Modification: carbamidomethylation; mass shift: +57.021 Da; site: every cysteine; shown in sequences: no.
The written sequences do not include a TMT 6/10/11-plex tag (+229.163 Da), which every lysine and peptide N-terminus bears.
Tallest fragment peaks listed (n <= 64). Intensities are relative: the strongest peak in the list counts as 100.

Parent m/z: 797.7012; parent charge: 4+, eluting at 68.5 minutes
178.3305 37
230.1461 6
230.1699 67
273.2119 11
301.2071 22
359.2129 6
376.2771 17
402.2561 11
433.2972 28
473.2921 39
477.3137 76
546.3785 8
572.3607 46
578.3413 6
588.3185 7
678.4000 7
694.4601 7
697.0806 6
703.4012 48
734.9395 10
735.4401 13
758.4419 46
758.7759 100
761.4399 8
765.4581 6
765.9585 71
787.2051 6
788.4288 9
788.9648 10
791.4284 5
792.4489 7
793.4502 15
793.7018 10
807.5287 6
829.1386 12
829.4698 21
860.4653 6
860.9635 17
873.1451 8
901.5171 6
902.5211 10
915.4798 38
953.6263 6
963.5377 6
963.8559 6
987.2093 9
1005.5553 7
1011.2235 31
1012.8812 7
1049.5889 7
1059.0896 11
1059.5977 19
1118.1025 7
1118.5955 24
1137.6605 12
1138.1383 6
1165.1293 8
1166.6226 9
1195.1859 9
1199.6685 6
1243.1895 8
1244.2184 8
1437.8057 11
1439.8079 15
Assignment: ATAVMPDGQFKDISLSDYKGK (99%)
Modified residues: only the fixed ones
Elemental formula: C132[13C]16H239N29[15N]4O41S
Calculated mass: 3186.7770 Da
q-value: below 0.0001
Species: Homo sapiens
Stretches of unproven order: P6-D7, G8-K11, S14-L15, S16-D17, Y18-K19
Assignments:
| m/z | ion |
|---|---|
| 376.28 | y1 |
| 433.30 | y2 |
| 953.63 | y4 |
| 477.31 | y4^2 |
| 578.34 | y6^2 |
| 678.40 | y8^2 |
| 734.94 | y9^2 |
| 792.45 | y10^2 |
| 758.44 | y14^3 |
| 1243.19 | y16^2 |
| 829.14 | y16^3 |
| 301.21 | b1 |
| 402.26 | b2 |
| 473.29 | b3 |
| 572.36 | b4 |
| 703.40 | b5 |
| 915.48 | b7 |
| 860.47 | b12^2 |
| 1118.10 | b17^2 |
| 1137.66 | y6-18 |
| 273.21 | a1 |
| 793.45 | precursor-17^4 |
| 230.17 | tag ion |
| 735.44 | y9^2 13C |
| 758.78 | y14^3 13C |
| 793.70 | precursor-17^4 13C |
| 829.47 | y16^3 13C |

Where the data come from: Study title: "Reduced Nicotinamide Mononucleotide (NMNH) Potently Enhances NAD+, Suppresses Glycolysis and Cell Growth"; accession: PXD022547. Sample: Homo sapiens. The sample: material: cultured cells. Protease for the digest: trypsin. The peptide ions were fragmented by HCD; the mass spectrometer was Orbitrap Fusion Lumos.